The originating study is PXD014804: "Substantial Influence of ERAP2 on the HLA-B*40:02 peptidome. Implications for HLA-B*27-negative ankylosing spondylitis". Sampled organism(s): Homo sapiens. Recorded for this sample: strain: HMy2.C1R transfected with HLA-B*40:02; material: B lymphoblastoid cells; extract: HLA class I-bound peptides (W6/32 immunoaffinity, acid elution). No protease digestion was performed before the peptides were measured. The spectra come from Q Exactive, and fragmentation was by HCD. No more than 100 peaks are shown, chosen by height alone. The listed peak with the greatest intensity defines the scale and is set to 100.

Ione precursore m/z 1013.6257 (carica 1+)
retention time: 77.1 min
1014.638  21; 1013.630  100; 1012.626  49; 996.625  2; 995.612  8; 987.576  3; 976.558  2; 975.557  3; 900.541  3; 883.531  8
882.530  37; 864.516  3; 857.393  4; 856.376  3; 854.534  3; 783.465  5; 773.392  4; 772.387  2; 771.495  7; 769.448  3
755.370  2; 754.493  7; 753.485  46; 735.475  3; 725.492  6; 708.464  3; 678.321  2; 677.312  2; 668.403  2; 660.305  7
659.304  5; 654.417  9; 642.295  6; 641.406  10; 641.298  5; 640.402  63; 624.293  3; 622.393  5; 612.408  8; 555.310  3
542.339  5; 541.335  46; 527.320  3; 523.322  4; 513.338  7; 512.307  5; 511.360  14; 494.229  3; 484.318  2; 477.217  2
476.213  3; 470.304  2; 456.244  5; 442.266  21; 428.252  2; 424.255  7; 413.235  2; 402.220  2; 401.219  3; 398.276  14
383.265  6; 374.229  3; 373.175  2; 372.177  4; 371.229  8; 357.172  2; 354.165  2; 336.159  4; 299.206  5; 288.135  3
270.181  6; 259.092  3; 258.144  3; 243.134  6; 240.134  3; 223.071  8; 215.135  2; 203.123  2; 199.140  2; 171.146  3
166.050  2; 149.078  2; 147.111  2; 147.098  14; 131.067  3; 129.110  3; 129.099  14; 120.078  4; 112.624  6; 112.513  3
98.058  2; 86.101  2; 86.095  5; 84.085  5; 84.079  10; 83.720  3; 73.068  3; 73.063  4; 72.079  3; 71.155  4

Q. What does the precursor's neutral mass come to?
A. Taking the proton mass 1.00728 off the m/z and then multiplying by 1 gives 1012.618 Da.

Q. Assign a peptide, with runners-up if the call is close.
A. LEKAVVLEL
Match confidence: 99%

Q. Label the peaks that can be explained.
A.
1013.630 → prec
640.402 → b6
753.485 → b7
541.335 → b5
882.530 → b8
442.266 → b4
1014.638 → prec isotope
398.276 → int(KAVV)
641.406 → b6 isotope
883.531 → b8 isotope
371.229 → b3
612.408 → a6
995.612 → prec-H2O
424.255 → b4-H2O
754.493 → b7 isotope
771.495 → y7
513.338 → a5
725.492 → a7
270.181 → int(AVV)
243.134 → b2
383.265 → int(AVVL)
86.095 → Imm-L/I
299.206 → int(KAV)
542.339 → b5 isotope
622.393 → b6-H2O
523.322 → b5-H2O
854.534 → a8
735.475 → b7-H2O
240.134 → int(EK-H2O)
864.516 → b8-H2O
258.144 → int(EK)
72.079 → Imm-V
374.229 → y3
900.541 → y8
428.252 → int(EKAV)
Probably co-isolated: EEIFGTIGM[Oxidation] (1+), giving b2 259.092, y3 336.159, b3 372.177, y5 494.229, y6 641.298, b6 677.312